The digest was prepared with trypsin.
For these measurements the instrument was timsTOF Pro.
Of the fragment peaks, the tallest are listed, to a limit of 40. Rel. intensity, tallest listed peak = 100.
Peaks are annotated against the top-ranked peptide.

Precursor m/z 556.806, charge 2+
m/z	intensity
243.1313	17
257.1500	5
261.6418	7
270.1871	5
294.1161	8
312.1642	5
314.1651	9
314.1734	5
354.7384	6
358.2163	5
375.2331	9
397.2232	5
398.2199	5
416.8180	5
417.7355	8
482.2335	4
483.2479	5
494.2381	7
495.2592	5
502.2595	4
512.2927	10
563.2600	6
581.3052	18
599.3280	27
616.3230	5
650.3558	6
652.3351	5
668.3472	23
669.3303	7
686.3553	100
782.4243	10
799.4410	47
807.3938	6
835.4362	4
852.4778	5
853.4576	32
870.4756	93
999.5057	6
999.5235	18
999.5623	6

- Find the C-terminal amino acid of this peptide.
  Residue: arginine (R).

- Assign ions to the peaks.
  243.1313 [b2]; 314.1734 [b3]; 375.2331 [y3]; 495.2592 [y4-NH3]; 512.2927 [y4]; 581.3052 [y5-H2O]; 599.3280 [y5]; 668.3472 [y6-H2O]; 669.3303 [y6-NH3]; 686.3553 [y6]; 782.4243 [y7-NH3]; 799.4410 [y7]; 807.3938 [b8-H2O]; 852.4778 [y8-H2O]; 853.4576 [y8-NH3]; 870.4756 [y8]; 999.5235 [y9]

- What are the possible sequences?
  LEALSSHSIR (confidence 99%)